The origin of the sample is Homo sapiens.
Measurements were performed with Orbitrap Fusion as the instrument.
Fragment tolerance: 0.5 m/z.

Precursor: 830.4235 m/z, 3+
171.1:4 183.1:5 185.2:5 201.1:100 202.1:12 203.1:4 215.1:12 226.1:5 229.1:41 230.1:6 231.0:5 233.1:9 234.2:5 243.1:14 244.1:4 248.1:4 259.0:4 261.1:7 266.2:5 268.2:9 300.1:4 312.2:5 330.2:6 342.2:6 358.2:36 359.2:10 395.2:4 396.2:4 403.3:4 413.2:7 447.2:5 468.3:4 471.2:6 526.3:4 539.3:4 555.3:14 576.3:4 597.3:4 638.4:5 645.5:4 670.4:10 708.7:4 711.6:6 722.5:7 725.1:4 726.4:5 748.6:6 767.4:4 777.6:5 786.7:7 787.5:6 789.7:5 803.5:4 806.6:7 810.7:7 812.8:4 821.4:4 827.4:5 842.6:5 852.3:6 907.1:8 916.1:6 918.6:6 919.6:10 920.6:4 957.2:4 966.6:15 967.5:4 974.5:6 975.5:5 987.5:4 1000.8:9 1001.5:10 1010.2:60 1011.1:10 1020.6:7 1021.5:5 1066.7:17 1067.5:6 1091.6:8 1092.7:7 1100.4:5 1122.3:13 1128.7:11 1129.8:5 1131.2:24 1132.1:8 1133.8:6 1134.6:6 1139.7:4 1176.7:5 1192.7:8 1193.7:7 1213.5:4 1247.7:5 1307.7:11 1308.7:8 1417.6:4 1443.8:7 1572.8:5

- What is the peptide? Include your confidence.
  1. DIEISTEEEK(+8)DTGDLK(+8)DSSLLK(+8) (0.99)

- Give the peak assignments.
    201.1 a(2)
  229.1 b(2)
  268.2 y(2)
  358.2 b(3)
  359.2 b(3) isotope
  468.3 y(4)
  471.2 b(4)
  555.3 y(5)
  670.4 y(6)
  722.5 y(13)²⁺
  806.6 y(7)
  916.1 y(16)²⁺
  919.6 y(8)
  920.6 y(8) isotope
  966.6 y(17)²⁺
  1001.5 y(18)-NH3²⁺ or y(18)-H2O²⁺
  1010.2 y(18)²⁺
  1066.7 y(19)²⁺
  1091.6 y(10)
  1092.7 y(10) isotope
  1122.3 y(20)-H2O²⁺
  1131.2 y(20)²⁺
  1192.7 y(11)
  1193.7 y(11) isotope
  1307.7 y(12)
  1308.7 y(12) isotope
  1443.8 y(13)
  1572.8 y(14)

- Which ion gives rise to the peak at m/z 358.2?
  For m/z 358.2, the assignment is b(3): the first 3 residues (DIE), charge 1+.

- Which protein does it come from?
  La-related protein 7 (LARP7, Q4G0J3), residues 333 to 354.

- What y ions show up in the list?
  y2, y4, y5, y6, y7, y8, y10, y11, y12, y13, y14, y16, y17, y18, y19 and y20.

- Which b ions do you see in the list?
  b2, b3 and b4.